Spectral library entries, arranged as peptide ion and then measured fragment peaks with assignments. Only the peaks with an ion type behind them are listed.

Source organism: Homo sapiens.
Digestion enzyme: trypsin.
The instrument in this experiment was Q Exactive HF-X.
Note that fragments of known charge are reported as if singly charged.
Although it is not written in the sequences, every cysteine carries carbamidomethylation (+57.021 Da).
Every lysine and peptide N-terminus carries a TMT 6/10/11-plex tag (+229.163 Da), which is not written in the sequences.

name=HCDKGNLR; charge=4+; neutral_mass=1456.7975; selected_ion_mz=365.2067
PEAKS
110.071;89[Imm-H] 112.087;11[Imm-R-NH3] 133.043;15[Imm-C(cam)] 158.092;16[y1-NH3+]
175.119;68[y1+] 184.118;9[b1++] 230.170;100[cleaved tag] 288.203;5[y2+]
367.229;18[b1+] 459.268;9[y4+] 642.286;7[b3+] 816.523;10[y5+]
931.551;8[y6+] 1091.583;6[y7+]
Certainty: 99%

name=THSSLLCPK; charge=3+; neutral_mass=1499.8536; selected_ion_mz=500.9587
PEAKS
110.071;11[Imm-H] 133.043;16[Imm-C(cam)] 230.170;33[cleaved tag] 234.642;14[b2++]
237.168;11[y2++] 331.217;6[b1+] 376.275;43[y1+] 440.281;2[a2+]
468.277;14[b2+] 473.329;100[y2+] 527.314;4[a3+] 537.298;18[b3-H2O+]
555.309;26[b3+] 614.346;18[a4+] 616.331;2[y3-NH3+] 624.330;85[b4-H2O+]
633.360;19[y3+] 642.341;70[b4+] 727.431;21[a5+] 737.415;25[b5-H2O+]
746.447;5[y4+] 755.426;30[b5+] 840.516;2[a6+] 868.509;6[b6+]
Certainty: 99%

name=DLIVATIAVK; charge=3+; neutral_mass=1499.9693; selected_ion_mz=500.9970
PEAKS
187.144;11[int TI-CO] 197.128;4[int TI-H2O] 215.139;4[int TI] 230.170;42[cleaved tag]
345.197;13[b1+] 376.275;79[y1+] 430.285;8[a2+] 458.281;49[b2+]
475.344;73[y2+] 543.370;11[a3+] 546.381;96[y3+] 571.365;100[b3+]
659.465;12[y4+] 670.434;65[b4+] 741.471;38[b5+] 824.508;44[b6-H2O+]
842.517;21[b6+]
Certainty: 99%